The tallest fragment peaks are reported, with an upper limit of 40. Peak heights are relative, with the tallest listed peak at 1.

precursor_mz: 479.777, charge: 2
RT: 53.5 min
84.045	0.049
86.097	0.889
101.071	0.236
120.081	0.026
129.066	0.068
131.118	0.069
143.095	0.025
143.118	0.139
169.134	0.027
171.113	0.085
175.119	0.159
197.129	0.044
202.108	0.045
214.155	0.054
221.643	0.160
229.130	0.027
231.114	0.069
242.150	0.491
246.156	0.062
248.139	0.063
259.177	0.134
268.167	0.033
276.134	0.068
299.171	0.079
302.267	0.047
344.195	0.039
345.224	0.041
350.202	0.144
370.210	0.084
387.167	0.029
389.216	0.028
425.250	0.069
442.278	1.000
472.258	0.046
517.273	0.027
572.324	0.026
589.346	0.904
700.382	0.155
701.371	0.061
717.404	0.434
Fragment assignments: y1 at 175.119 | y2 at 246.156 | y3 at 345.224 | y4 at 442.278 | y4(2+) at 221.643 | y5 at 589.346 | y6 at 717.404 | b2 at 129.066 | b3 at 242.150 | b4 at 370.210 | b5 at 517.273 | y2-NH3 at 229.130 | y4-NH3 at 425.250 | y5-NH3 at 572.324 | y6-NH3 at 700.382 | a2 at 101.071 | a3 at 214.155 | internal GL-CO at 143.118 | internal PV-CO at 169.134 | internal GL at 171.113 | internal PV at 197.129 | internal QF-CO at 248.139 | internal PVA at 268.167 | internal QF at 276.134 | internal GLQ at 299.171 | internal FPV at 344.195 | internal LQF at 389.216 | internal QFPV at 472.258 | imm. Q-NH3 at 84.045 | imm. L/I at 86.097 | imm. F at 120.081
Best hit: AGLQFPVAR, probability 99%
Mods: none
Chemical formula: C44H71N13O11
Calculated monoisotopic mass: 957.5396 Da
Matched intensity: 90%
Backbone bonds with an ion: 7 of 8
Species: Ectocarpus siliculosus
Neutral mass: 957.539 Da
Residues the ladder does not order: A1-G2

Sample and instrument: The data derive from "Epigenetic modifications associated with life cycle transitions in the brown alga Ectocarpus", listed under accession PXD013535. The biological source of the sample is Ectocarpus siliculosus. Sample conditions: strain: Ec32; material: histones from isolated nuclei; extract: acid-extracted histones, SDS-PAGE gel band, protease digest. Cleavage enzyme: trypsin. Instrument: Q Exactive HF-X; fragmentation: HCD.